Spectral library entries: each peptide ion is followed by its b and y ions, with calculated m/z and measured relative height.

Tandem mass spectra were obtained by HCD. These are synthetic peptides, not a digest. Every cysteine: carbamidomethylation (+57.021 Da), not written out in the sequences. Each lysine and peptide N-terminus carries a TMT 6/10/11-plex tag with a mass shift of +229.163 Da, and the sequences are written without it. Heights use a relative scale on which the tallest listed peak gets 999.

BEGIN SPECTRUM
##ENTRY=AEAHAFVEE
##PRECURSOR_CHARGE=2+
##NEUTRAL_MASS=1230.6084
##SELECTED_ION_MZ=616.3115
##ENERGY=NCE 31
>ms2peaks
Masse 148.060, Int. 30 <y1>
Masse 277.103, Int. 50 <y2>
Masse 319.677, Int. 370 <b4++>
Masse 355.195, Int. 999 <b5++>
Masse 376.171, Int. 40 <y3>
Masse 428.729, Int. 889 <b6++>
Masse 430.250, Int. 40 <b2>
Masse 478.264, Int. 350 <b7++>
Masse 501.287, Int. 70 <b3>
Masse 542.785, Int. 340 <b8++>
Masse 638.346, Int. 140 <b4>
Masse 709.383, Int. 150 <b5>
Masse 856.451, Int. 70 <b6>
Masse 955.520, Int. 30 <b7>
END SPECTRUM

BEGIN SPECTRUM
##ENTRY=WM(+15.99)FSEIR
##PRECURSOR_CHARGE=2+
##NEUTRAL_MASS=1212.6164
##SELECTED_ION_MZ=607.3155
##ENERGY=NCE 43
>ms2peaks
Masse 175.119, Int. 859 <y1>
Masse 288.203, Int. 999 <y2>
Masse 416.250, Int. 320 <b1>
Masse 417.246, Int. 140 <y3>
Masse 504.278, Int. 50 <y4>
Masse 563.285, Int. 70 <b2>
Masse 651.346, Int. 80 <y5>
Masse 710.353, Int. 20 <b3>
Masse 797.385, Int. 10 <b4>
Masse 798.381, Int. 20 <y6>
Masse 926.428, Int. 10 <b5>
END SPECTRUM

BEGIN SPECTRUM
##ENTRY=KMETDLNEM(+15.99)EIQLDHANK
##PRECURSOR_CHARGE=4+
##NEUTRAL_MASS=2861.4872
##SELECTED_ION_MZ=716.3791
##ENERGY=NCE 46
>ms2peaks
Masse 294.218, Int. 30 <b1++>
Masse 349.711, Int. 50 <y4++>
Masse 359.738, Int. 20 <b2++>
Masse 376.276, Int. 150 <y1>
Masse 407.224, Int. 10 <y5++>
Masse 424.259, Int. 80 <b3++>
Masse 474.783, Int. 40 <b4++>
Masse 490.319, Int. 270 <y2>
Masse 532.297, Int. 999 <b5++>
Masse 561.356, Int. 350 <y3>
Masse 587.428, Int. 50 <b1>
Masse 588.839, Int. 210 <b6++>
Masse 645.860, Int. 450 <b7++>
Masse 698.415, Int. 130 <y4>
Masse 710.381, Int. 300 <b8++>
Masse 718.469, Int. 10 <b2>
Masse 783.899, Int. 20 <b9++>
Masse 813.442, Int. 60 <y5>
Masse 847.511, Int. 30 <b3>
Masse 926.526, Int. 30 <y6>
Masse 948.559, Int. 10 <b4>
Masse 1063.586, Int. 100 <b5>
Masse 1290.713, Int. 30 <b7>
Masse 1419.755, Int. 10 <b8>
END SPECTRUM

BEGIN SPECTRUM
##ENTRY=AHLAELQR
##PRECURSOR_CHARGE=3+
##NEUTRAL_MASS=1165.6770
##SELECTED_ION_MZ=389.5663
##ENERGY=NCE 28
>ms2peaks
Masse 175.119, Int. 130 <y1>
Masse 219.637, Int. 220 <b2++>
Masse 276.179, Int. 250 <b3++>
Masse 301.207, Int. 110 <b1>
Masse 303.178, Int. 60 <y2>
Masse 311.697, Int. 150 <b4++>
Masse 365.216, Int. 20 <y6++>
Masse 376.219, Int. 130 <b5++>
Masse 416.262, Int. 190 <y3>
Masse 432.761, Int. 10 <b6++>
Masse 433.746, Int. 10 <y7++>
Masse 438.266, Int. 999 <b2>
Masse 545.304, Int. 400 <y4>
Masse 551.350, Int. 30 <b3>
Masse 616.341, Int. 519 <y5>
Masse 622.387, Int. 10 <b4>
Masse 729.425, Int. 60 <y6>
END SPECTRUM

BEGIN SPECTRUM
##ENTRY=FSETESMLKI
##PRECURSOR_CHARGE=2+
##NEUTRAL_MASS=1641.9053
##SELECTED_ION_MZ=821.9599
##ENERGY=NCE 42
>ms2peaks
Masse 377.239, Int. 999 <b1>
Masse 464.271, Int. 509 <b2>
Masse 489.360, Int. 929 <y2>
Masse 593.313, Int. 869 <b3>
Masse 602.444, Int. 390 <y3>
Masse 694.361, Int. 350 <b4>
Masse 733.484, Int. 210 <y4>
Masse 756.413, Int. 70 <b9++>
Masse 820.516, Int. 240 <y5>
Masse 823.404, Int. 709 <b5>
Masse 910.436, Int. 899 <b6>
Masse 949.559, Int. 90 <y6>
Masse 1041.476, Int. 380 <b7>
Masse 1050.607, Int. 100 <y7>
Masse 1154.560, Int. 210 <b8>
Masse 1266.681, Int. 110 <y9>
END SPECTRUM

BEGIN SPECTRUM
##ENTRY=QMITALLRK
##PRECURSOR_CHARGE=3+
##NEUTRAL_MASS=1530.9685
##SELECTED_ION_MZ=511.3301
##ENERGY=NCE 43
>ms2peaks
Masse 266.692, Int. 60 <y2++>
Masse 323.234, Int. 70 <y3++>
Masse 358.229, Int. 999 <b1>
Masse 376.276, Int. 909 <y1>
Masse 379.776, Int. 40 <y4++>
Masse 415.295, Int. 70 <y5++>
Masse 465.819, Int. 100 <y6++>
Masse 489.269, Int. 819 <b2>
Masse 522.361, Int. 120 <y7++>
Masse 532.377, Int. 50 <y2>
Masse 578.857, Int. 80 <b8++>
Masse 602.353, Int. 370 <b3>
Masse 645.461, Int. 40 <y3>
Masse 703.401, Int. 380 <b4>
Masse 758.545, Int. 20 <y4>
Masse 774.438, Int. 380 <b5>
Masse 829.582, Int. 50 <y5>
Masse 887.522, Int. 140 <b6>
Masse 930.630, Int. 140 <y6>
Masse 1000.606, Int. 50 <b7>
Masse 1043.714, Int. 80 <y7>
Masse 1174.754, Int. 90 <y8>
END SPECTRUM

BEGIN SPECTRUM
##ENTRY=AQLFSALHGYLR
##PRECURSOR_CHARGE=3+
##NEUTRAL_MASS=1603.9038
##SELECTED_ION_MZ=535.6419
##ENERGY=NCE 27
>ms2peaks
Masse 175.119, Int. 140 <y1>
Masse 323.177, Int. 919 <y5++>
Masse 379.719, Int. 410 <y6++>
Masse 415.238, Int. 490 <y7++>
Masse 429.266, Int. 150 <b2>
Masse 451.266, Int. 60 <y3>
Masse 458.754, Int. 190 <y8++>
Masse 508.288, Int. 889 <y4>
Masse 532.288, Int. 80 <y9++>
Masse 542.350, Int. 450 <b3>
Masse 549.319, Int. 400 <b8++>
Masse 577.830, Int. 80 <b9++>
Masse 645.347, Int. 999 <y5>
Masse 659.361, Int. 100 <b10++>
Masse 689.418, Int. 200 <b4>
Masse 758.431, Int. 330 <y6>
Masse 776.450, Int. 170 <b5>
Masse 829.468, Int. 210 <y7>
Masse 847.488, Int. 549 <b6>
Masse 916.500, Int. 230 <y8>
Masse 960.572, Int. 480 <b7>
END SPECTRUM

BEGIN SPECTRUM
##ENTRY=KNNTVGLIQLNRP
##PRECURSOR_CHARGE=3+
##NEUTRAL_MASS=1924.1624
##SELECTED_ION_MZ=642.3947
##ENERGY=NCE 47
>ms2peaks
Masse 116.071, Int. 170 <y1>
Masse 272.172, Int. 100 <y2>
Masse 294.218, Int. 120 <b1++>
Masse 351.239, Int. 190 <b2++>
Masse 386.215, Int. 60 <y3>
Masse 408.261, Int. 380 <b3++>
Masse 458.784, Int. 370 <b4++>
Masse 499.299, Int. 140 <y4>
Masse 508.319, Int. 270 <b5++>
Masse 536.829, Int. 999 <b6++>
Masse 587.428, Int. 100 <b1>
Masse 593.371, Int. 380 <b7++>
Masse 627.357, Int. 150 <y5>
Masse 649.913, Int. 90 <b8++>
Masse 740.441, Int. 120 <y6>
Masse 815.514, Int. 80 <b3>
Masse 853.525, Int. 60 <y7>
Masse 910.547, Int. 290 <y8>
Masse 916.562, Int. 70 <b4>
Masse 1009.615, Int. 80 <y9>
Masse 1072.651, Int. 80 <b6>
Masse 1338.749, Int. 60 <y12>
END SPECTRUM

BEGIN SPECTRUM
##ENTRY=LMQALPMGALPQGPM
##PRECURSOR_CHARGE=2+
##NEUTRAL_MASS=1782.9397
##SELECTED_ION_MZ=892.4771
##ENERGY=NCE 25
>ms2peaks
Masse 247.111, Int. 180 <y2>
Masse 304.133, Int. 160 <y3>
Masse 432.191, Int. 30 <y4>
Masse 529.244, Int. 999 <y5>
Masse 642.328, Int. 70 <y6>
Masse 673.390, Int. 70 <b4>
Masse 786.474, Int. 400 <b5>
Masse 998.480, Int. 90 <y10>
Masse 1014.568, Int. 40 <b7>
Masse 1142.626, Int. 150 <b9>
Masse 1255.710, Int. 549 <b10>
Masse 1480.822, Int. 40 <b12>
END SPECTRUM

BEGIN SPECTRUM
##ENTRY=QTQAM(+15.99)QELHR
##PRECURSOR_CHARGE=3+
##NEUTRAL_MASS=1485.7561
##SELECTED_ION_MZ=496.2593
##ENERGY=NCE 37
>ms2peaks
Masse 156.593, Int. 70 <y2++>
Masse 175.119, Int. 879 <y1>
Masse 213.135, Int. 40 <y3++>
Masse 312.178, Int. 420 <y2>
Masse 341.685, Int. 20 <y5++>
Masse 358.229, Int. 460 <b1>
Masse 415.203, Int. 30 <y6++>
Masse 425.262, Int. 649 <y3>
Masse 450.721, Int. 30 <y7++>
Masse 459.276, Int. 579 <b2>
Masse 554.305, Int. 599 <y4>
Masse 587.335, Int. 999 <b3>
Masse 658.372, Int. 909 <b4>
Masse 682.363, Int. 719 <y5>
Masse 805.408, Int. 100 <b5>
Masse 829.398, Int. 110 <y6>
Masse 900.436, Int. 30 <y7>
Masse 1062.509, Int. 30 <b7>
END SPECTRUM

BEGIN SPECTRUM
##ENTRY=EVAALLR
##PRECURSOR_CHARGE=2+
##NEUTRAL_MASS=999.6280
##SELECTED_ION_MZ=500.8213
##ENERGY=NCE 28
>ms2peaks
Masse 175.119, Int. 709 <y1>
Masse 288.203, Int. 40 <y2>
Masse 359.213, Int. 210 <b1>
Masse 401.287, Int. 30 <y3>
Masse 458.281, Int. 120 <b2>
Masse 529.318, Int. 100 <b3>
Masse 543.361, Int. 130 <y5>
Masse 600.355, Int. 509 <b4>
Masse 642.430, Int. 280 <y6>
Masse 713.440, Int. 999 <b5>
Masse 826.524, Int. 500 <b6>
END SPECTRUM

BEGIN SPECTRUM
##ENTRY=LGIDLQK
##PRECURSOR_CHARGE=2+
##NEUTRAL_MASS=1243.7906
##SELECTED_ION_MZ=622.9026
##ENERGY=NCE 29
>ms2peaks
Masse 343.254, Int. 390 <b1>
Masse 376.276, Int. 270 <y1>
Masse 400.276, Int. 160 <b2>
Masse 504.334, Int. 150 <y2>
Masse 513.360, Int. 230 <b3>
Masse 617.418, Int. 919 <y3>
Masse 628.387, Int. 999 <b4>
Masse 732.445, Int. 300 <y4>
Masse 741.471, Int. 50 <b5>
Masse 845.529, Int. 100 <y5>
Masse 869.529, Int. 170 <b6>
Masse 902.551, Int. 509 <y6>
END SPECTRUM

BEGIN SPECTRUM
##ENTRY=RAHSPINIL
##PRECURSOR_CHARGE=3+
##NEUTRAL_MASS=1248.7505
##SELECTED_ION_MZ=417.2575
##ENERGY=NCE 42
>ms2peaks
Masse 132.102, Int. 490 <y1>
Masse 193.639, Int. 30 <b1++>
Masse 229.158, Int. 30 <b2++>
Masse 245.186, Int. 50 <y2>
Masse 297.687, Int. 500 <b3++>
Masse 341.203, Int. 999 <b4++>
Masse 359.229, Int. 90 <y3>
Masse 386.271, Int. 180 <b1>
Masse 389.730, Int. 869 <b5++>
Masse 446.272, Int. 410 <b6++>
Masse 457.308, Int. 100 <b2>
Masse 503.293, Int. 709 <b7++>
Masse 594.367, Int. 100 <b3>
Masse 681.399, Int. 160 <b4>
Masse 891.536, Int. 20 <b6>
Masse 1005.579, Int. 50 <b7>
END SPECTRUM

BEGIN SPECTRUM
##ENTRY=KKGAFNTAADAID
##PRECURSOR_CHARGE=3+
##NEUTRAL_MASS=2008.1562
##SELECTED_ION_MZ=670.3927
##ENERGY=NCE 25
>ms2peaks
Masse 247.129, Int. 321 <y2>
Masse 753.474, Int. 107 <b8++>
Masse 788.993, Int. 107 <b9++>
Masse 846.506, Int. 250 <b10++>
Masse 882.025, Int. 999 <b11++>
END SPECTRUM